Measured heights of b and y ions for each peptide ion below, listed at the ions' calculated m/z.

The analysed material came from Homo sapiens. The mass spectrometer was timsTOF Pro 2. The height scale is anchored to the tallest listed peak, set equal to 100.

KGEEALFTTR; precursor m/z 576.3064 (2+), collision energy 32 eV
186.124 -- 61 "b2";
276.167 -- 36 "y2";
315.166 -- 67 "b3";
377.214 -- 100 "y3";
524.283 -- 64 "y4";
628.330 -- 16 "b6";
637.367 -- 66 "y5";
708.404 -- 48 "y6";
837.446 -- 12 "y7";
966.489 -- 68 "y8";
1023.511 -- 66 "y9"

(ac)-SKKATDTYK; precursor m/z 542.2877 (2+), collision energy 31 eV
310.176 -- 70 "y2";
411.224 -- 100 "y3";
457.277 -- 31 "b4";
526.251 -- 30 "y4";
558.325 -- 14 "b5";
673.352 -- 15 "b6";
774.399 -- 58 "b7";
937.463 -- 14 "b8"

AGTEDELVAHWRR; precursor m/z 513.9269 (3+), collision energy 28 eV
412.736 -- 100 "y6^2";
469.278 -- 70 "y7^2";
533.799 -- 62 "y8^2";
591.312 -- 55 "y9^2";
655.834 -- 62 "y10^2";
706.357 -- 49 "y11^2";
734.868 -- 70 "y12^2"

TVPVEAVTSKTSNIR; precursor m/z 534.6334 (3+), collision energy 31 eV
175.119 -- 16 "y1";
402.246 -- 74 "y3";
403.230 -- 74 "y7^2";
489.278 -- 64 "y4";
526.287 -- 75 "b5";
538.807 -- 62 "y10^2";
590.326 -- 62 "y5";
603.328 -- 100 "y11^2";
652.862 -- 16 "y12^2";
701.388 -- 30 "y13^2";
718.421 -- 29 "y6";
805.453 -- 14 "y7";
906.500 -- 82 "y8";
1005.569 -- 14 "y9";
1314.690 -- 69 "b13"

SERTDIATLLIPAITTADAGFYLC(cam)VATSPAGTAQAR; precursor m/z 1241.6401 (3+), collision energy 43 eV
546.299 -- 38 "y5";
550.801 -- 64 "b10^2";
603.321 -- 17 "y6";
645.317 -- 69 "y13^2";
702.342 -- 17 "b6";
747.930 -- 45 "b14^2";
771.411 -- 100 "y8";
858.443 -- 38 "y9";
885.436 -- 19 "y17^2";
959.490 -- 43 "y10";
977.528 -- 17 "b19^2";
1030.528 -- 83 "y11";
1079.573 -- 40 "b21^2";
1129.596 -- 83 "y12";
1213.679 -- 17 "b11";
1217.647 -- 78 "b23^2";
1255.621 -- 47 "y25^2";
1289.627 -- 22 "y13";
1297.662 -- 74 "b24^2";
1382.715 -- 45 "b26^2";
1402.711 -- 47 "y14";
1476.755 -- 47 "b28^2";
1565.774 -- 19 "y15"

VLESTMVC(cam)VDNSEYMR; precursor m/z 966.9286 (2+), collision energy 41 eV
306.159 -- 52 "y2";
342.202 -- 20 "b3";
429.234 -- 10 "b4";
469.223 -- 12 "y3";
530.282 -- 37 "b5";
598.265 -- 13 "y4";
661.323 -- 59 "b6";
685.297 -- 21 "y5";
760.391 -- 100 "b7";
799.340 -- 26 "y6";
914.367 -- 38 "y7";
1013.436 -- 35 "y8";
1019.490 -- 61 "b9";
1173.466 -- 43 "y9";
1272.535 -- 69 "y10";
1403.575 -- 12 "y11";
1504.623 -- 11 "y12";
1591.655 -- 45 "y13"

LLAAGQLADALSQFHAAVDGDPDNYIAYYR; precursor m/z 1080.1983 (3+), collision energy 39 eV
298.213 -- 51 "b3";
338.182 -- 17 "y2";
369.250 -- 42 "b4";
426.271 -- 80 "b5";
554.330 -- 68 "b6";
572.283 -- 34 "y4";
667.414 -- 42 "b7";
731.318 -- 100 "y12^2";
839.949 -- 19 "b17^2";
853.478 -- 78 "b9";
920.418 -- 93 "y16^2";
1033.021 -- 61 "b21^2";
1037.599 -- 41 "b11";
1081.547 -- 53 "b22^2";
1101.498 -- 36 "y19^2";
1158.040 -- 56 "y20^2";
1174.553 -- 19 "y9";
1193.559 -- 71 "y21^2";
1251.072 -- 54 "y22^2";
1252.690 -- 36 "b13";
1286.591 -- 42 "y23^2";
1343.133 -- 46 "y24^2";
1346.601 -- 34 "y11";
1399.758 -- 46 "b14";
1407.162 -- 17 "y25^2";
1435.673 -- 51 "y26^2";
1451.206 -- 73 "b28^2";
1461.628 -- 44 "y12";
1471.191 -- 19 "y27^2";
1506.710 -- 19 "y28^2";
1560.697 -- 58 "y13"

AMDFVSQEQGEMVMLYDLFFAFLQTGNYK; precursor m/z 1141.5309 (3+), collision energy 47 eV
564.249 -- 19 "b5";
582.288 -- 43 "y5";
710.347 -- 100 "y6";
823.431 -- 85 "y7";
908.382 -- 47 "b8";
970.499 -- 77 "y8";
1335.673 -- 43 "y11"

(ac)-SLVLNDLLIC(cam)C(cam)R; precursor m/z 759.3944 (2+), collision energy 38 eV
243.134 -- 21 "b2";
335.150 -- 9 "y2";
342.202 -- 87 "b3";
455.286 -- 46 "b4";
495.180 -- 48 "y3";
569.329 -- 19 "b5";
608.264 -- 100 "y4";
684.356 -- 50 "b6";
721.348 -- 44 "y5";
834.432 -- 45 "y6";
910.524 -- 45 "b8";
949.459 -- 24 "y7";
1023.608 -- 46 "b9";
1063.502 -- 86 "y8";
1176.586 -- 42 "y9";
1275.655 -- 37 "y10"

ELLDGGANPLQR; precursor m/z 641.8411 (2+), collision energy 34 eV
416.262 -- 45 "y3";
513.314 -- 100 "y4";
528.266 -- 12 "b5";
585.288 -- 37 "b6";
627.357 -- 49 "y5";
698.394 -- 21 "y6";
755.416 -- 28 "y7";
812.437 -- 60 "y8";
927.464 -- 39 "y9";
1040.548 -- 15 "y10"

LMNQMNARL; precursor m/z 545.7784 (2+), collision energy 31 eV
245.132 -- 46 "b2";
359.175 -- 86 "b3";
359.240 -- 36 "y3";
473.283 -- 39 "y4";
604.324 -- 100 "y5";
732.382 -- 44 "y6";
846.425 -- 98 "y7";
977.466 -- 42 "y8"

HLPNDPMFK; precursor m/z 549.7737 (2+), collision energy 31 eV
251.150 -- 59 "b2";
294.181 -- 53 "y2";
425.222 -- 17 "y3";
462.246 -- 8 "b4";
522.274 -- 100 "y4";
577.273 -- 26 "b5";
637.301 -- 51 "y5";
674.326 -- 26 "b6";
751.344 -- 17 "y6";
805.366 -- 16 "b7";
848.397 -- 42 "y7";
961.481 -- 20 "y8"

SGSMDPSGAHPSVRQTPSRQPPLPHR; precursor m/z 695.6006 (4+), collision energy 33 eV
232.093 -- 100 "b3";
363.133 -- 51 "b4";
478.160 -- 72 "b5";
500.794 -- 16 "y8^2";
592.836 -- 34 "y10^2";
619.367 -- 54 "y5";
707.389 -- 96 "y12^2";
716.420 -- 85 "y6";
844.479 -- 65 "y7"